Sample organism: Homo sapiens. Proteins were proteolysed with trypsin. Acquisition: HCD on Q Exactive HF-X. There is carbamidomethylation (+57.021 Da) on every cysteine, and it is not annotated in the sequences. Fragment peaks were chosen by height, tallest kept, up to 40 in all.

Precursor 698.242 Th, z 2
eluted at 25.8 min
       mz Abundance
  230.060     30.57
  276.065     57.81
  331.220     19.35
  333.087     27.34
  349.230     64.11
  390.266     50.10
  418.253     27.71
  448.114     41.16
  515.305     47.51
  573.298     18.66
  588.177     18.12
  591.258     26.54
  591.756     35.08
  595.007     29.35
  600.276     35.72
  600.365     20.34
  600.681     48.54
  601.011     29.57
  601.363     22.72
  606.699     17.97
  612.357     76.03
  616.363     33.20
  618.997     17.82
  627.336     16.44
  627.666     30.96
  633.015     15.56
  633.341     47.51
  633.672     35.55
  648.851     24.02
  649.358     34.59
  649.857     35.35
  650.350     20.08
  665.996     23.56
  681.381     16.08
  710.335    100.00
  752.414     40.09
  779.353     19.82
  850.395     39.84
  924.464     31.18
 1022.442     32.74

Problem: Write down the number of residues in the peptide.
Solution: Peptide length = 12 residues.

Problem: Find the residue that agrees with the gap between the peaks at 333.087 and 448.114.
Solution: With a residue mass of 115.027, aspartate (D) matches the gap of 115.027.

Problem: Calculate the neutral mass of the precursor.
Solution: 1394.469 Da = 2 × (m/z − 1.00728).

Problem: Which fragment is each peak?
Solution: 349.230 y3, 710.335 y6, 276.065 b2, 333.087 b3, 448.114 b4, 331.220 y3-H2O, 418.253 y4-H3PO4, 515.305 y5-H3PO4, 612.357 y6-H3PO4, 779.353 y7-H3PO4, 850.395 y8-H3PO4, 1022.442 y10-H3PO4, 588.177 b6-H3PO4

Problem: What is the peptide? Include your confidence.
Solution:
#1 CDGDAS[Phospho]PPS[Phospho]PAR[Label:13C(6)] - 99%

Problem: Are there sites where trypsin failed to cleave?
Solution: No.